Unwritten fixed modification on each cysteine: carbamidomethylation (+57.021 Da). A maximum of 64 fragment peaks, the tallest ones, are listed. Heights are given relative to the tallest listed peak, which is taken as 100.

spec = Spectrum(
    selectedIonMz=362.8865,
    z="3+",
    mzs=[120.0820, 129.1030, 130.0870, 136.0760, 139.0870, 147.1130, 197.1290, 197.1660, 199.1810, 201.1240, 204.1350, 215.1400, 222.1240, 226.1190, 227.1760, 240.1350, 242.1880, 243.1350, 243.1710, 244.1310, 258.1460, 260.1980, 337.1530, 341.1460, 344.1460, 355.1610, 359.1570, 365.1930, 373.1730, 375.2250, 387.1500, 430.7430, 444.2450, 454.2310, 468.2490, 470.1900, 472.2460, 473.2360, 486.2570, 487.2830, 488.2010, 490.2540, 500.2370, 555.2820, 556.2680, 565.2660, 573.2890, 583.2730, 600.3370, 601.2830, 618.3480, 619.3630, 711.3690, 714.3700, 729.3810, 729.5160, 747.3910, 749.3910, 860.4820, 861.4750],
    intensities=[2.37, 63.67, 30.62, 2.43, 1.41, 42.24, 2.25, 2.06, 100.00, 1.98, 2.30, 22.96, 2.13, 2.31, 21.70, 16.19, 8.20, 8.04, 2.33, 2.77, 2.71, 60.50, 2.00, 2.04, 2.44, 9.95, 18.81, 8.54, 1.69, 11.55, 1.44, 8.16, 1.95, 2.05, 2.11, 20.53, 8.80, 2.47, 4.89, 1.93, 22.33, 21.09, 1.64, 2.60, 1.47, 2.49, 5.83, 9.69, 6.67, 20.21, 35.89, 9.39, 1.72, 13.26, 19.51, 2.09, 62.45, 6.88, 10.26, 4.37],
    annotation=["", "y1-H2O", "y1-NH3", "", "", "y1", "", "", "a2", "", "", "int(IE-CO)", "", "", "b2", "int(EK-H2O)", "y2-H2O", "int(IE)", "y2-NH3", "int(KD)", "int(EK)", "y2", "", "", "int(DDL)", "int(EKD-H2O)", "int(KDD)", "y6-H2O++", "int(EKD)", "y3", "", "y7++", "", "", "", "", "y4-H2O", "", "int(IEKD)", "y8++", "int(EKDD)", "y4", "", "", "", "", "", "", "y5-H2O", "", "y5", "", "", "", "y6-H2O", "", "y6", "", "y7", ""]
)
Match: LLIEKDDLK (confident, 99%)
Calculated monoisotopic mass: 1085.6332 Da | Bonds covered: 8 of 8 | Precursor neutral mass: 1085.638 Da

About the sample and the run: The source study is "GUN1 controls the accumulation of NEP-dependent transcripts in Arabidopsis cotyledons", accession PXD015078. The sample derives from Arabidopsis thaliana. The peptides come from proteins digested with trypsin. Spectra were acquired on Q Exactive.